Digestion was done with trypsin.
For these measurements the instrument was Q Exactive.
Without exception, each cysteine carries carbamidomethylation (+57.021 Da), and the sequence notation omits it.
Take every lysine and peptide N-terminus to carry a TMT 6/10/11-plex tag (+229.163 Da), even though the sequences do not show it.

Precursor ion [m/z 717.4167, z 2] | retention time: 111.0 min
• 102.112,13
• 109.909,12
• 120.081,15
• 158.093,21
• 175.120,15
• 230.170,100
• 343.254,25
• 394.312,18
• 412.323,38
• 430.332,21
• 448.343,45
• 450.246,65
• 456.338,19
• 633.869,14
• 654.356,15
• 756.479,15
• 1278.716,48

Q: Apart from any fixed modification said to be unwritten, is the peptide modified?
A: No, nothing to report.

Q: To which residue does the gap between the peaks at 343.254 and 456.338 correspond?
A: Between the peaks lies a gap of 113.084, matching leucine or isoleucine (L/I), for which the residue mass is 113.084.

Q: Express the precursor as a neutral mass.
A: 1432.819 Da, calculated as (m/z − 1.00728) × 2.

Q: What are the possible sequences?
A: {"LIQTALDAFGR": "99%"}

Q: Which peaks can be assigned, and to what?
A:
175.120 → y1
450.246 → y4
343.254 → b1
456.338 → b2
756.479 → b5
158.093 → y1-NH3
120.081 → immonium F
230.170 → cleaved tag

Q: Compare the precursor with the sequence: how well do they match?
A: theoretical_mz=717.4193; error=-3.7 ppm.

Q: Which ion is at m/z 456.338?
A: m/z 456.338 represents b2, namely the first 2 residues (LI), charge 1+.